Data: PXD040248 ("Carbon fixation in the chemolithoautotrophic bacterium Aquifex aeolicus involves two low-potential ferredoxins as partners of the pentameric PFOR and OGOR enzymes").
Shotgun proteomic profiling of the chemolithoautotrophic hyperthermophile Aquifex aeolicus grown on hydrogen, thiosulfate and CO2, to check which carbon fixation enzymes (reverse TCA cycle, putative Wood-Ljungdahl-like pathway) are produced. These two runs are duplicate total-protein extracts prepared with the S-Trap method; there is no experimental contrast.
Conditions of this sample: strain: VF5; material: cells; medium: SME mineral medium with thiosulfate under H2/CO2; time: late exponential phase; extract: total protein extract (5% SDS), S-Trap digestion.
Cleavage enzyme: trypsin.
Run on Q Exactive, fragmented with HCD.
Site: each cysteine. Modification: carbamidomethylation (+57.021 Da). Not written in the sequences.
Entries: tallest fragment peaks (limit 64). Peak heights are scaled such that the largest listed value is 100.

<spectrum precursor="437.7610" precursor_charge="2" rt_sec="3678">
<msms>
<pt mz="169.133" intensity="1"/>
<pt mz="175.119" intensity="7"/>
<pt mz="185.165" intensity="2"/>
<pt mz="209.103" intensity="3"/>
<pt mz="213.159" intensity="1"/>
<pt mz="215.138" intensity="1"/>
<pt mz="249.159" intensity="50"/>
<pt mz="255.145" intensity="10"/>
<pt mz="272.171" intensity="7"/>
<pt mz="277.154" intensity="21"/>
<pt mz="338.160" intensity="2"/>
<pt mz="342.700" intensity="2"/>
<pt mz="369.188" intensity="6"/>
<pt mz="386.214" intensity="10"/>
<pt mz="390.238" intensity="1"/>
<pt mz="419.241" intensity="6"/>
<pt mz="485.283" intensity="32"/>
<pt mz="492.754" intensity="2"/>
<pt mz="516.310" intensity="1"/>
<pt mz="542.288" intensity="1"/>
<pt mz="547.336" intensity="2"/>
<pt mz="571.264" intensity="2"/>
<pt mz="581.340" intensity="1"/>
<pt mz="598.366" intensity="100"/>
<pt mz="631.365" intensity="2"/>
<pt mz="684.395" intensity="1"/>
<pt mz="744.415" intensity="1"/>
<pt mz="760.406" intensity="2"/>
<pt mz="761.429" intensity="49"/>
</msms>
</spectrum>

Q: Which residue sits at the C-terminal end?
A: R (arginine).

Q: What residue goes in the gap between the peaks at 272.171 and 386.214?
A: Subtraction gives 114.043, which matches the residue mass of asparagine (N) (114.043).

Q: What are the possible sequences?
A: IYLVNPR
Reliability: confident

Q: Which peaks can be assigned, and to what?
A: y1 at 175.119, y2 at 272.171, y3 at 386.214, y4 at 485.283, y5 at 598.366, y6 at 761.429, b2 at 277.154, b3 at 390.238, y2-NH3 at 255.145, y3-NH3 at 369.188, y5-NH3 at 581.340, a2 at 249.159, internal-LV-CO at 185.165, internal-LV at 213.159
Another precursor seems to contribute: HAFTNPVANDHKPFR, 4+, precursor 438.47. Ions: b2 at 209.103, y3 at 419.241, y4 at 547.336, b5 at 571.264, y5 at 684.395